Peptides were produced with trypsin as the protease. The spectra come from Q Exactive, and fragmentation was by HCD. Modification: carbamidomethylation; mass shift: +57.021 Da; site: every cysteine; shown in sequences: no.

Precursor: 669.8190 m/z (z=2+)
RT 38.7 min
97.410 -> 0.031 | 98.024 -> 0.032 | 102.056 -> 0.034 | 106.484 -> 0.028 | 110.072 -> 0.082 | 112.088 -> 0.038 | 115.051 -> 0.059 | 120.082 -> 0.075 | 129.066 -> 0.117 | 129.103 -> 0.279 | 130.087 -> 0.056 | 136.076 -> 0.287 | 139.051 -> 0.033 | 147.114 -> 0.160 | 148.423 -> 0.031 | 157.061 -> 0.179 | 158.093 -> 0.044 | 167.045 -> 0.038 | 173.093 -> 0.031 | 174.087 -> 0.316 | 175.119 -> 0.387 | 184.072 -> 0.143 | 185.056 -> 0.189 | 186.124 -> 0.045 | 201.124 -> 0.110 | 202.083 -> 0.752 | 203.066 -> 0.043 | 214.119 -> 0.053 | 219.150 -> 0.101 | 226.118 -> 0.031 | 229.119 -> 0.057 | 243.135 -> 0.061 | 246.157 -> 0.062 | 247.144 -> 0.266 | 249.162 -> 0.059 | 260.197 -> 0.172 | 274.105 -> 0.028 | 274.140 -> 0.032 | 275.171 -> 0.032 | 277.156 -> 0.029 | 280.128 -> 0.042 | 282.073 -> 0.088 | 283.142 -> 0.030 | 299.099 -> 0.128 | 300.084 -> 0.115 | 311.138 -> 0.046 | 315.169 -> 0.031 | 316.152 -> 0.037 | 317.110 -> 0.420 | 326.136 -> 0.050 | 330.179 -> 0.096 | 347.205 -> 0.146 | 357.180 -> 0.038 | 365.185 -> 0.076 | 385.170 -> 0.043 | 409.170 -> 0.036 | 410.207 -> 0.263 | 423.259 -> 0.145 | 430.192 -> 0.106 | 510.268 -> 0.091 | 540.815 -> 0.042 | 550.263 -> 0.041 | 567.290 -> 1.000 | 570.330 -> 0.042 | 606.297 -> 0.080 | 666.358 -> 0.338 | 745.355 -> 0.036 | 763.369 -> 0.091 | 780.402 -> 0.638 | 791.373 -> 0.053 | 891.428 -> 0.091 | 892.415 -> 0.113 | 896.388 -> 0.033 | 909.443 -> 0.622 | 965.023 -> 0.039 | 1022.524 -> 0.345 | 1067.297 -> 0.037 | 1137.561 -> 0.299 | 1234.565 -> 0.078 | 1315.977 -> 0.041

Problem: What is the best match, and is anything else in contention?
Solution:
1) NSDLENVGYTAR | 0.99

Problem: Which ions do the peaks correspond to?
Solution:
102.056  immonium E
112.088  immonium R-NH3
136.076  immonium Y
158.093  y1-NH3
173.093  int(TA)
174.087  a2
175.119  y1
184.072  b2-H2O
185.056  b2-NH3
186.124  int(NV-CO)
201.124  int(DL-CO)
202.083  b2
203.066  int(SD)
214.119  int(NV)
229.119  int(DL)
243.135  int(LE)
246.157  y2
299.099  b3-H2O
300.084  b3-NH3
316.152  int(SDL)
317.110  b3
330.179  y3-NH3
347.205  y3
357.180  int(LEN)
430.192  b4
510.268  y4
550.263  y5-NH3
567.290  y5
666.358  y6
763.369  y7-NH3
780.402  y7
891.428  y8-H2O
892.415  y8-NH3
909.443  y8
1022.524  y9
1137.561  y10

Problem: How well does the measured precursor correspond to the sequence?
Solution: By calculation the m/z is 669.8179, which means an error of +1.7 ppm.

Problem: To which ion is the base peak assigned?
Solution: The peak at m/z 567.290 is y5: the last 5 residues (GYTAR), charge 1+.